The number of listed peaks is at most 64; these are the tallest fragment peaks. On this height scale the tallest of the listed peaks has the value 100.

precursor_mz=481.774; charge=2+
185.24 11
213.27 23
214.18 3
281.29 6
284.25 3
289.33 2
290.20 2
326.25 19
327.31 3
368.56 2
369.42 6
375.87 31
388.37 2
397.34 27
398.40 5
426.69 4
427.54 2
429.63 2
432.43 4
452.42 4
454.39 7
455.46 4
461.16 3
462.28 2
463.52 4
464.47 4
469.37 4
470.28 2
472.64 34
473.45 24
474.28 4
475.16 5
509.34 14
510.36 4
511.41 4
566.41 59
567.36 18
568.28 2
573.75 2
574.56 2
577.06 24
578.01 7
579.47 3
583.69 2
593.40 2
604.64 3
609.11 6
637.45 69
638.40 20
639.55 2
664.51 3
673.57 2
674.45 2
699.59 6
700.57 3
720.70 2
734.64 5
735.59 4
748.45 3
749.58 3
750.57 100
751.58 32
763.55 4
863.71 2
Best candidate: VLIAGGYNR 99%
Molecular formula: C43H71N13O12
Calculated monoisotopic mass: 961.5345 Da
Explained intensity: 74%
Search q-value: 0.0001
Neutral mass: 961.533 Da
Identified fragments: 185.24 [a2] | 213.27 [b2] | 326.25 [b3] | 369.42 [a4] | 375.87 [y7^2] | 397.34 [b4] | 398.40 [b4 M+1] | 432.43 [y8^2] | 452.42 [y3] | 454.39 [b5] | 472.64 [prec-18^2] | 509.34 [y4] | 510.36 [y4 M+1] | 511.41 [b6] | 566.41 [y5] | 567.36 [y5 M+1] | 637.45 [y6] | 638.40 [y6 M+1] | 750.57 [y7] | 751.58 [y7 M+1]

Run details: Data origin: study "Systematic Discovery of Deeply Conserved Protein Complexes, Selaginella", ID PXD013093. The sample originates from Selaginella moellendorffii. Recorded for this sample: run type: fraction series; material: green tissue; extract: native protein extract, size exclusion chromatography; fraction: SEC fraction 26. Enzyme: trypsin. Mass spectrometer used: Orbitrap Fusion Lumos. MS2 resolution: low (0.5 m/z tolerance).